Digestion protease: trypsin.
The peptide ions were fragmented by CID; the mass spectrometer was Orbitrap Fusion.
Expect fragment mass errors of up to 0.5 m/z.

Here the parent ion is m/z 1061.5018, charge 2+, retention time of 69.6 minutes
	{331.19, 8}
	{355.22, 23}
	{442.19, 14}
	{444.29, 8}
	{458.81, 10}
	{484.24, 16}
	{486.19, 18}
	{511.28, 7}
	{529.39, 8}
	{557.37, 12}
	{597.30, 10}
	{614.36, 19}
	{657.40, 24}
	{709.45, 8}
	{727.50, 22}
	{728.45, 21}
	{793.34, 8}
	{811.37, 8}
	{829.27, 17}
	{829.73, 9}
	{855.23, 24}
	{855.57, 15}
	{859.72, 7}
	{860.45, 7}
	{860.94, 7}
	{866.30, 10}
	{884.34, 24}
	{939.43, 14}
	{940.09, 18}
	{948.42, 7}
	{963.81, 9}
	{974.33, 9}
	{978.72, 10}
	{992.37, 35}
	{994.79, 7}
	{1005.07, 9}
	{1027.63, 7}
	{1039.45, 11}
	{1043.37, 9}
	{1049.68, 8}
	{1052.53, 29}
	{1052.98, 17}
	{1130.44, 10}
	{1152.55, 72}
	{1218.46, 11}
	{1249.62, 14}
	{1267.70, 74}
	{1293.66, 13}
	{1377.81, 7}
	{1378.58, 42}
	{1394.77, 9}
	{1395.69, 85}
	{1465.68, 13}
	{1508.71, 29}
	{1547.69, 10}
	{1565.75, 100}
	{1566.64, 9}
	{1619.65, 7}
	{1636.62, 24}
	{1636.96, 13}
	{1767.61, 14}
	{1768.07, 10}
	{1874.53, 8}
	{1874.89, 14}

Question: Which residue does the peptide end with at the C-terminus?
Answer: Lysine, written K.

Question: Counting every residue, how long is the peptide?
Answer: Its length is 19 residues.

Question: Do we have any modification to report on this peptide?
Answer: Yes. Modification(s): carbamidomethylation on C10.

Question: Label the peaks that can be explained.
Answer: 355.22 = b(3) | 442.19 = y(4) | 486.19 = b(4) | 529.39 = a(5) | 557.37 = b(5) | 597.30 = b(6)-NH3 | 614.36 = b(6) | 657.40 = y(6) | 709.45 = b(7)-H2O | 727.50 = b(7) | 811.37 = y(8)-H2O | 829.27 = y(8) | 855.57 = b(8) | 884.34 = y(16)++ | 948.42 = y(17)++ | 992.37 = y(9) | 1005.07 = y(18)++ | 1052.53 = precursor-H2O++ | 1130.44 = b(10) | 1152.55 = y(10) | 1249.62 = y(11)-H2O | 1267.70 = y(11) | 1293.66 = b(11) | 1378.58 = y(12)-NH3 | 1394.77 = b(12) | 1395.69 = y(12) | 1465.68 = b(13) | 1508.71 = y(13) | 1547.69 = y(14)-H2O | 1565.75 = y(14) | 1566.64 = y(14) M+1 | 1619.65 = y(15)-NH3 | 1636.62 = y(15) | 1767.61 = y(16) | 1874.89 = b(17)

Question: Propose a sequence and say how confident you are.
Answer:
1) ILQMAGIQDC(+57.02)YTASQGHTK, 99%

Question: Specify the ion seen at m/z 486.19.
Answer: That's b(4) at m/z 486.19, in other words the first 4 residues (ILQM), charge 1+.